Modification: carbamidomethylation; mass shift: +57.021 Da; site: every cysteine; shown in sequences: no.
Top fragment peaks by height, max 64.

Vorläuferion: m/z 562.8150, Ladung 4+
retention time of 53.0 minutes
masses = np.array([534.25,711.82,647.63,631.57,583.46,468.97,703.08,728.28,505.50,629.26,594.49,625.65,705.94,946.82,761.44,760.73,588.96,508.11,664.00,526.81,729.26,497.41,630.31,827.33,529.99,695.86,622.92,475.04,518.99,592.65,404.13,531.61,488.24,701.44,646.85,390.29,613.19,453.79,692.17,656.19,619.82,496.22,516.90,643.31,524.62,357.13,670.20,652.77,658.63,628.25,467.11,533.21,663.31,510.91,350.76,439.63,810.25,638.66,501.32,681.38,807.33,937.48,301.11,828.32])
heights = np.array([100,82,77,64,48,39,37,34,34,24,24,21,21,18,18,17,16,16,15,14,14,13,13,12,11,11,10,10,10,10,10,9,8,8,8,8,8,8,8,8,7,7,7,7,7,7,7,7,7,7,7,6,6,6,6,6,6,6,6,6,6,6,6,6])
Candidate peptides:
1. DDREIVVQKARPVQEQPIK: 99%
PTMs: none
Calculated monoisotopic mass: 2247.2335 Da
Matched intensity: 40%
Protein match: Single-stranded TG1-3 DNA-binding protein (tcg1, Q9HEQ9)
Species: Schizosaccharomyces pombe
Neutral mass: 2247.231 Da
Order taken from the database: D1-I5, A10-Q16, P17-I18
Fragment assignments:
711.82: y12 2+ or y18 3+
647.63: y11 2+
631.57: b16 3+
583.46: y10 2+
728.28: b6
629.26: b5
946.82: b16 2+
761.44: y13 2+
729.26: b6 isotope
630.31: b5 isotope
827.33: b7
701.44: b18 3+
357.13: y3
828.32: b7 isotope

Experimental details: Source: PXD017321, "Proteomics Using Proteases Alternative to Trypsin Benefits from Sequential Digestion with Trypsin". The sample material stems from Schizosaccharomyces pombe OY26. Experimental condition: strain: oy26; material: whole cell lysate; extract: in-gel digest with AspN. For digestion, Asp-N was used. Data were collected with CID fragmentation on LTQ Orbitrap Elite. Fragment masses are of low resolution, good to about 0.5 m/z.